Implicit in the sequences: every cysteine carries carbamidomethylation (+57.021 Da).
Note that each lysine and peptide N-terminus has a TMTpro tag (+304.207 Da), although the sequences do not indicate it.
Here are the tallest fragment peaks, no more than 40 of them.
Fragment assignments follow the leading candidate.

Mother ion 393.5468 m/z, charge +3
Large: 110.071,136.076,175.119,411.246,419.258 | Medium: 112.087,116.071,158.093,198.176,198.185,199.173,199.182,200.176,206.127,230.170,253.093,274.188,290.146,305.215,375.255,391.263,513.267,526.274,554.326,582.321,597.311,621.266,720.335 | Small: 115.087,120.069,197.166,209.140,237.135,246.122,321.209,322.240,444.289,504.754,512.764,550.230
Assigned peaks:
imm H	110.071
imm R-NH3	112.087
imm Y	136.076
y(1)-NH3	158.093
y(1)	175.119
y(3)++	206.127
internal-HV-CO	209.140
internal-HV	237.135
internal-DH	253.093
y(2)	274.188
intact tag	305.215
a(1)	391.263
y(3)	411.246
b(1)	419.258
y(4)	526.274
a(2)	554.326
b(2)	582.321
y(5)	597.311
Call: NYADHVR - 99%
Mods: only the fixed ones
Chemical formula: C45[13C]7H80N14[15N]2O15
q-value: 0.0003
Source protein: Oxaloacetate tautomerase FAHD1, mitochondrial (FAHD1, Q6P587)
Position in protein: 23-29
Species: Homo sapiens
Precursor neutral mass: 1177.619 Da

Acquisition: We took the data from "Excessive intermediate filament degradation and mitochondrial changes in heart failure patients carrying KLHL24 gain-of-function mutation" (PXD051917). Species sampled: Homo sapiens. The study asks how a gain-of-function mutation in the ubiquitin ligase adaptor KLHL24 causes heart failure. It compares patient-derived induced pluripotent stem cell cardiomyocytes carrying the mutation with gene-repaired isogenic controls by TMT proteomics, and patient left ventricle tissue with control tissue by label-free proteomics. Enzyme used for proteolysis: trypsin. Precursors were fragmented using HCD; instrument: Orbitrap Exploris 480.